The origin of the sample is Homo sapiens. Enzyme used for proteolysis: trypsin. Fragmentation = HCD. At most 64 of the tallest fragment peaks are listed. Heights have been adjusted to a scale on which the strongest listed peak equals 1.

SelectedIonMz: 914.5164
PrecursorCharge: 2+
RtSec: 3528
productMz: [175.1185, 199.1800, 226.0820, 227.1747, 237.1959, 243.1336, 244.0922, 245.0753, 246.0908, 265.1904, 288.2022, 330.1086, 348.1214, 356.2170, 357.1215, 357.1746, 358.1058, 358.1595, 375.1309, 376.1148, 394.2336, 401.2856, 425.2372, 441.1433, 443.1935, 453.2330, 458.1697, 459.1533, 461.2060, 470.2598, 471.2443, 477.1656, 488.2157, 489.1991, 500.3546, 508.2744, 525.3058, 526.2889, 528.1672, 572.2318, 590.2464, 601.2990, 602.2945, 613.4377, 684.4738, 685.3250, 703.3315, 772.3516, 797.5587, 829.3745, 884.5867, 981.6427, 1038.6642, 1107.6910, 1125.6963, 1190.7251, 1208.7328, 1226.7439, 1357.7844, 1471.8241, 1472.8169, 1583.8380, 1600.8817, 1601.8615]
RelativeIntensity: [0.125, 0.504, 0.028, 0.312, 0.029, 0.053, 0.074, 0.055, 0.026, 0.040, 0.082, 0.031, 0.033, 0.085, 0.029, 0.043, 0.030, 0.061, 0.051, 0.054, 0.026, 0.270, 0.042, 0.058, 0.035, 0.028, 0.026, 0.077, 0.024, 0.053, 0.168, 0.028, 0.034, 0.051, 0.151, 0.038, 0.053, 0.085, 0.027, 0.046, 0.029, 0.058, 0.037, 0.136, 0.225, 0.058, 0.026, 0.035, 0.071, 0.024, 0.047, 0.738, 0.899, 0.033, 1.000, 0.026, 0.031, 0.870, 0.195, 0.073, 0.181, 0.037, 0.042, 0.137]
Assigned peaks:
ion	m/z
y1	175.1185
y2	288.2022
y3	401.2856
y4	500.3546
y5	613.4377
y6	684.4738
y7	797.5587
y8	884.5867
y9	981.6427
y10	1038.6642
y11	1125.6963
y12	1226.7439
y13	1357.7844
y14	1472.8169
y15	1601.8615
b2	227.1747
b3	356.2170
b4	471.2443
b6	703.3315
y11-H2O	1107.6910
y12-H2O	1208.7328
y15-H2O	1583.8380
b4-H2O	453.2330
b6-H2O	685.3250
b7-H2O	772.3516
b8-H2O	829.3745
a2	199.1800
int(IE)	243.1336
int(EN(+0.98))	245.0753
int(N(+0.98)MT-H2O)	330.1086
int(N(+0.98)MT)	348.1214
int(EN(+0.98)M-H2O)	358.1058
int(IEN(+0.98))	358.1595
int(EN(+0.98)M)	376.1148
int(EN(+0.98)MT)	477.1656
int(IEN(+0.98)M)	489.1991
Candidates, best first:
  LIEN(+0.98)MTSGPSLALVLLR (0.99)
Monoisotopic mass: 1827.0176 Da
Error: +0.4 ppm
Bonds covered: 15 of 16
Precursor neutral mass: 1827.018 Da